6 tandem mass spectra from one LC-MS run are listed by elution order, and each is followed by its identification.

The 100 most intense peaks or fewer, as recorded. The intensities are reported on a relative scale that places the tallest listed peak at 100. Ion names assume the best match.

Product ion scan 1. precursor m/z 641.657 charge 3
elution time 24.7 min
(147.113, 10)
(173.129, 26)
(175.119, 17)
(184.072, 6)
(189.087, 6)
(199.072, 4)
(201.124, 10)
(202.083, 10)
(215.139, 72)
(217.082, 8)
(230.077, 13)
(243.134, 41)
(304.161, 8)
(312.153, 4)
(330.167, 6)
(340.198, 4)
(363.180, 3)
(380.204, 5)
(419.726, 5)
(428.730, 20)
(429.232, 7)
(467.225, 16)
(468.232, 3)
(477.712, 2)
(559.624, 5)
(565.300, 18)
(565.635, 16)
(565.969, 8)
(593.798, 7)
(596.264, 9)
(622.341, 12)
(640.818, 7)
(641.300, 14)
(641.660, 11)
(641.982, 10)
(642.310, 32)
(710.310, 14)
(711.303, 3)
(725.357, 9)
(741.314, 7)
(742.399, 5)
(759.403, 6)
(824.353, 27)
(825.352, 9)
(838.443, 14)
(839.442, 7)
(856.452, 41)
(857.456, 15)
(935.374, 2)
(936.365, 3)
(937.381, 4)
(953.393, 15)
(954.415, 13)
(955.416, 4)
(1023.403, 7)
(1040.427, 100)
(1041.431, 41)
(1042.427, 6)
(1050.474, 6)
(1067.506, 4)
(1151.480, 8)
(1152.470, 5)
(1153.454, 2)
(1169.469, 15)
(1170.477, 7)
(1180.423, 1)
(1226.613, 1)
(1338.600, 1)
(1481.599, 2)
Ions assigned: 147.113 y1, 622.341 y6, 759.403 y7, 380.204 y7²⁺, 856.452 y8, 428.730 y8²⁺, 565.300 y15³⁺, 230.077 b2, 1067.506 b9, 838.443 y8-H2O, 419.726 y8-H2O²⁺, 202.083 a2, 641.660 precursor³⁺, 340.198 PNK internal, 725.357 PNKQEQ internal, 429.232 y8²⁺ isotope, 565.635 y15³⁺ isotope, 565.969 y15³⁺ 2nd isotope, 839.442 y8-H2O isotope, 857.456 y8 isotope
Putative peptide: NDPNKQEQIPHSSVTTK [fairly high, 90%]
Share of listed intensity explained: 27%
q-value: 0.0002
Observed mass: 1921.949 Da

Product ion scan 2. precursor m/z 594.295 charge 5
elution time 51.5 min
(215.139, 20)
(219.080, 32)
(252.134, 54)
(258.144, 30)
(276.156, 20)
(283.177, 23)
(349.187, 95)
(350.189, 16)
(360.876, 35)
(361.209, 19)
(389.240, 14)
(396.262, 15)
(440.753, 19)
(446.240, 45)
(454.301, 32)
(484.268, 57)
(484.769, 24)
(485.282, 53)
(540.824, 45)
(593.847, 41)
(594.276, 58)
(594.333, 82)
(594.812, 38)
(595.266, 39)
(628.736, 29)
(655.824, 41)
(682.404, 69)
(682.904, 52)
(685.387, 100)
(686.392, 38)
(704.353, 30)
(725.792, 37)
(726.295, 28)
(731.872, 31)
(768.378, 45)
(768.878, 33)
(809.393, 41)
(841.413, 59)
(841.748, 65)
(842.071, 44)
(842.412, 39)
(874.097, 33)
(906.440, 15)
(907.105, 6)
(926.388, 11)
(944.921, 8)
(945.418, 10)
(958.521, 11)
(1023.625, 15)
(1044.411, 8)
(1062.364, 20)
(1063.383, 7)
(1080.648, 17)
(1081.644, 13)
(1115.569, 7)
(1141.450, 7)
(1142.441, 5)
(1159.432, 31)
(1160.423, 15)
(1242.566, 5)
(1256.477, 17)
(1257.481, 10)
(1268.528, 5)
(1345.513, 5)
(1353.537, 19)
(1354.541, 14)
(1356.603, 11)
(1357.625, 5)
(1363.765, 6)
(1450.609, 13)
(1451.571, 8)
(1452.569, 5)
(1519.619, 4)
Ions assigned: 276.156 y2, 389.240 y3, 685.387 y6, 1023.625 y9, 1080.648 y10, 540.824 y10²⁺, 682.404 y13²⁺, 841.413 y23³⁺, 252.134 b3, 349.187 b4, 446.240 b5, 258.144 y2-H2O, 1356.603 b13-H2O, 283.177 GPK internal, 396.262 GPKI internal, 350.189 b4 isotope, 682.904 y13²⁺ isotope, 686.392 y6 isotope, 841.748 y23³⁺ isotope, 1081.644 y10 isotope
Putative peptide: GPPPPPGDENREMDDPSVGPKIPQALEK [fairly high, 90%]
Share of listed intensity explained: 39%
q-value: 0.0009
Observed mass: 2966.439 Da

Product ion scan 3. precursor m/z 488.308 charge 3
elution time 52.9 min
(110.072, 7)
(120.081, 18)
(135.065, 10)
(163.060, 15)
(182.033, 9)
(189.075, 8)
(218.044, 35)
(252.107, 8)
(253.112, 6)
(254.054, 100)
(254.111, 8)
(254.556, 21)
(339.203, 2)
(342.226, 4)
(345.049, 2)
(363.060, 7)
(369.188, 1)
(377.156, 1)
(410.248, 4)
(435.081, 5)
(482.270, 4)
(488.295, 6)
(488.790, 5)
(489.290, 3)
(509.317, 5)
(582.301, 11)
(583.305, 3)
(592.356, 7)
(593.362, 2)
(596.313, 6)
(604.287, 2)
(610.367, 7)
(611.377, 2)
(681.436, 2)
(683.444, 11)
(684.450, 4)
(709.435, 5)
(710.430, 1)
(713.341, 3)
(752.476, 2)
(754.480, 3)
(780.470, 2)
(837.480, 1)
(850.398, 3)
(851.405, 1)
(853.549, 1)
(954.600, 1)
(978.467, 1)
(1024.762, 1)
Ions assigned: 683.444 y7, 342.226 y7²⁺, 754.480 y8, 853.549 y9, 954.600 y10, 410.248 b4, 509.317 b5, 610.367 b6, 709.435 b7, 780.470 b8, 592.356 b6-H2O, 681.436 a7, 752.476 a8, 593.362 b6-H2O isotope, 684.450 y7 isotope
Putative peptide: RGPVVTVAPLGAVVK [fairly high, 90%]
Share of listed intensity explained: 16%
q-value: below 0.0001
Observed mass: 1461.902 Da
Likely also present: DRPINFTQQHMPYFR [z=4] - 369.188 b3, 482.270 b4, 582.301 y4, 596.313 b5, 713.341 y5, 850.398 y6

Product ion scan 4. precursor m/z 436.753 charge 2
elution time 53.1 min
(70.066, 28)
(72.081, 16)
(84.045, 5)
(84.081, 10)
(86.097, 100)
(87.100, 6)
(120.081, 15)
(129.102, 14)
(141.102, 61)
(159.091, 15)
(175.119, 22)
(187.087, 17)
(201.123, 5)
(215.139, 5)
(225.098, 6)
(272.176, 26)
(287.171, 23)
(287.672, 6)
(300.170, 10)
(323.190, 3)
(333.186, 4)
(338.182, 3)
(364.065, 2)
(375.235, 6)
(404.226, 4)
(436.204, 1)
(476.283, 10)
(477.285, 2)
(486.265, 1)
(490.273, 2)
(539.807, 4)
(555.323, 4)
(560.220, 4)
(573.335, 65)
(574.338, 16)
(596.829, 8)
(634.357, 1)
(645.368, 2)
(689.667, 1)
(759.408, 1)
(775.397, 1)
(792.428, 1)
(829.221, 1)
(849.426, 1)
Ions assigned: 175.119 y1, 375.235 y3, 476.283 y4, 573.335 y5, 287.171 y5²⁺, 759.408 y6, 300.170 b2, 555.323 y5-H2O, 272.176 a2, 201.123 LS internal, 215.139 TL internal, 70.066 imm. P, 86.097 imm. L/I, 159.091 imm. W, 87.100 imm. L/I isotope, 287.672 y5²⁺ isotope, 477.285 y4 isotope, 574.338 y5 isotope
Putative peptide: LWPTLSR [fairly high, 95%]
Share of listed intensity explained: 65%
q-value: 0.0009
Observed mass: 871.491 Da

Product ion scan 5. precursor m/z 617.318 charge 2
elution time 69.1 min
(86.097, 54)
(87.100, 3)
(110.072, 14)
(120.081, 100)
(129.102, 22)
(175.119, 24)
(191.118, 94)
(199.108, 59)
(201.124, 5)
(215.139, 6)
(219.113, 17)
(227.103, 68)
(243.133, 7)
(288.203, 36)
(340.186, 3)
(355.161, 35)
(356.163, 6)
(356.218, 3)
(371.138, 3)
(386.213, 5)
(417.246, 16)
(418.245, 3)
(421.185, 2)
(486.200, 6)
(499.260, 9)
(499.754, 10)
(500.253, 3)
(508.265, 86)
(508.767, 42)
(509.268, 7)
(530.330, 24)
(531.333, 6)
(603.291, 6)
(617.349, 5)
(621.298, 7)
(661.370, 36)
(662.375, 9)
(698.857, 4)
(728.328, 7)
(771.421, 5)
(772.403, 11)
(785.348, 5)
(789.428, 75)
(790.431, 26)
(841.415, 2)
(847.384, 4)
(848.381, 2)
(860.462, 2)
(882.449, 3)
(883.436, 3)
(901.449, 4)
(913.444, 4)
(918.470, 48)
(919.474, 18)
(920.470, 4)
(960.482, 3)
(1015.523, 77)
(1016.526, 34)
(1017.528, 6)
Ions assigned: 175.119 y1, 288.203 y2, 417.246 y3, 530.330 y4, 661.370 y5, 789.428 y6, 918.470 y7, 1015.523 y8, 508.265 y8²⁺, 219.113 b2, 771.421 y6-H2O, 772.403 y6-NH3, 386.213 y6-H2O²⁺, 901.449 y7-NH3, 499.260 y8-H2O²⁺, 499.754 y8-NH3²⁺, 191.118 a2, 199.108 PE-CO internal, 215.139 LE-CO internal, 227.103 PE internal, 243.133 LE internal, 355.161 PEQ internal, 356.218 LEL internal, 486.200 PEQM internal, 86.097 imm. L/I, 120.081 imm. F, 87.100 imm. L/I isotope, 356.163 PEQ internal isotope, 500.253 y8-NH3²⁺ isotope, 508.767 y8²⁺ isotope, 509.268 y8²⁺ 2nd isotope, 531.333 y4 isotope, 662.375 y5 isotope, 790.431 y6 isotope, 919.474 y7 isotope, 920.470 y7 2nd isotope, 1016.526 y8 isotope, 1017.528 y8 2nd isotope
Putative peptide: AFPEQMLELR [high, 99%]
Share of listed intensity explained: 91%
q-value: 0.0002
Observed mass: 1232.621 Da
Likely also present: DPAHTVPELIELLQKGDGNAHSK [z=4] - 421.185 b4, 621.298 b6, 728.328 y7, 913.444 y9, 960.482 b9

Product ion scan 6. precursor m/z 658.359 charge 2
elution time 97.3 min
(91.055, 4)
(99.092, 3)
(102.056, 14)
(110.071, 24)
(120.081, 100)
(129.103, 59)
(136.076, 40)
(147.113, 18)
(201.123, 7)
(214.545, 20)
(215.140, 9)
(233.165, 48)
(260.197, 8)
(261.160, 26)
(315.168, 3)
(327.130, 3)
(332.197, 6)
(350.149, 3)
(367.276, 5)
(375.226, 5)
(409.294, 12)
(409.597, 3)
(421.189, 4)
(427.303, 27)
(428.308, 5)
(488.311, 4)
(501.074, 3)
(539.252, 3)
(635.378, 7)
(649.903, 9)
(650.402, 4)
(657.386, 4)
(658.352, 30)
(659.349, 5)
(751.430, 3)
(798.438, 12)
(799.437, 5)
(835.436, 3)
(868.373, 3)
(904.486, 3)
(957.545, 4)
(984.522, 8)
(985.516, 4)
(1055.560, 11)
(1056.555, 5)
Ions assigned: 147.113 y1, 260.197 y2, 375.226 y3, 488.311 y4, 635.378 y5, 798.438 y6, 984.522 y7, 1055.560 y8, 261.160 b2, 332.197 b3, 129.103 y1-H2O, 233.165 a2, 350.149 WY internal, 421.189 AWY internal, 539.252 YFLD internal, 120.081 imm. F, 136.076 imm. Y, 799.437 y6 isotope, 1056.555 y8 isotope
Putative peptide: FLAWYFLDLK [high, 99%]
Share of listed intensity explained: 64%
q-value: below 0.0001
Observed mass: 1314.703 Da

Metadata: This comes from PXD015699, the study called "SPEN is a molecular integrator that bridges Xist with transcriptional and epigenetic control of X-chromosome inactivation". This sample is of Mus musculus origin. Experimental condition: material: nuclear extract; extract: GFP-trap immunoprecipitate. For digestion, trypsin was used. Acquired on Q Exactive HF-X with HCD.